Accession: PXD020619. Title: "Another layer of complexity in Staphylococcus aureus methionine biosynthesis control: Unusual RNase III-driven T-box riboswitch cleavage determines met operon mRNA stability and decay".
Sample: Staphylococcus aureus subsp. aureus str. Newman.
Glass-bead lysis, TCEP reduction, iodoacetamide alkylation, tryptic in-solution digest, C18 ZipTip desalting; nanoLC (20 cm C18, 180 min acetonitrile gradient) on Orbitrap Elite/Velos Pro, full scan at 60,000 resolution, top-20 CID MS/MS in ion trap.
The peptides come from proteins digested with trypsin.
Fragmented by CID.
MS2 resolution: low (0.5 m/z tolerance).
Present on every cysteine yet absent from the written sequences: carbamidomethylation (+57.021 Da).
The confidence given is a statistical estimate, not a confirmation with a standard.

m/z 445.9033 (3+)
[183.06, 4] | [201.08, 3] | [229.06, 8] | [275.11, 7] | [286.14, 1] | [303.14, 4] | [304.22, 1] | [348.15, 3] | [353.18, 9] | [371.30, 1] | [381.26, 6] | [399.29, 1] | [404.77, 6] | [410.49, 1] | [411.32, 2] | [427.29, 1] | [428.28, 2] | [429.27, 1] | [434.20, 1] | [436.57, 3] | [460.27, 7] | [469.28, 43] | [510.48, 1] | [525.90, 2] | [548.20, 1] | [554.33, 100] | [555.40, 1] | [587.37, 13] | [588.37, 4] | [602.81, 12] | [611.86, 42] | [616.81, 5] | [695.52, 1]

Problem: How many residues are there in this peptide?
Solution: A total of 11 residues.

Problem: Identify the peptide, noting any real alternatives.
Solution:
  LDGLELFHPER(+10), probability 99%

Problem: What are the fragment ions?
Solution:
y3 +PER(+10)	411.32
y5 2+ +FH	348.15
y6 2+ +L	404.77
y7 2+ +E	469.28
y8 2+ +L	525.90
y9 2+ +G	554.33
y10 2+ +D	611.86
b2 +LD	229.06
y7-H2O 2+	460.27
y10-H2O 2+	602.81
b4-H2O	381.26
a2	201.08

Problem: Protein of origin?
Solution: Signal recognition particle protein (ffh, A0A0H3K7R7), residues 280 to 290.